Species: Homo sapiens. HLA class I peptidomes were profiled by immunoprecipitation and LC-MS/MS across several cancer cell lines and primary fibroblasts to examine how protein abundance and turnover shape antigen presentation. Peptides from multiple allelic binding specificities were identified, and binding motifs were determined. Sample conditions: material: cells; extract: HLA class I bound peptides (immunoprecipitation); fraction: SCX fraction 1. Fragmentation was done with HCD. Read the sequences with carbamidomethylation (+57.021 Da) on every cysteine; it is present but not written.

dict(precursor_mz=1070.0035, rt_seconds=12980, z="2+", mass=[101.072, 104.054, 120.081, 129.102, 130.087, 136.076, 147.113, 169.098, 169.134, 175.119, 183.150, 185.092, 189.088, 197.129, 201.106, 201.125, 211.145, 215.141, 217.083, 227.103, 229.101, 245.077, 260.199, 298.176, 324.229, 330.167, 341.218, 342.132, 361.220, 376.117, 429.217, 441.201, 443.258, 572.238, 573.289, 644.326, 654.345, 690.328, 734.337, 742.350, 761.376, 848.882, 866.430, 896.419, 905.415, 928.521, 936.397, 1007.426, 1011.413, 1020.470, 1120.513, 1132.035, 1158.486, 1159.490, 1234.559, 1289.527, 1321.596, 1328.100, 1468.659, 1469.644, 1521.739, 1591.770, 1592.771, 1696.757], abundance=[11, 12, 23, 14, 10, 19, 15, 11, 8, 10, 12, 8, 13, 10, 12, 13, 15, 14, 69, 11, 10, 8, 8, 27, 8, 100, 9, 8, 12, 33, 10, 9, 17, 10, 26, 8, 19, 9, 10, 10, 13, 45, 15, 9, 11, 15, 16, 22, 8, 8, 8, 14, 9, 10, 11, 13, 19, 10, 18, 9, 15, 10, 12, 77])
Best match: SEIIPMFSNLASDEQ[+0.9840]DSVR (secure, 99%)
PTMs: deamidation on Q15; Formula: C90H143N23O35S; Theoretical neutral mass: 2137.9838 Da; Precursor mass error: +4.1 ppm; Intensity explained: 53%; Organism: Homo sapiens
Peak annotations: 175.119 -> y1, 361.220 -> y3, 734.337 -> y6, 936.397 -> y8, 1007.426 -> y9, 1120.513 -> y10, 1234.559 -> y11, 1321.596 -> y12, 1468.659 -> y13, 1696.757 -> y15, 848.882 -> y15++, 905.415 -> y16++, 217.083 -> b2, 330.167 -> b3, 896.419 -> y16-H2O++, 189.088 -> a2, 183.150 -> internal-IP-CO, 201.106 -> internal-PM-CO, 211.145 -> internal-IP, 229.101 -> internal-PM, 245.077 -> internal-DE, 324.229 -> internal-IIP, 690.328 -> internal-PMFSNL, 104.054 -> Imm-M, 120.081 -> Imm-F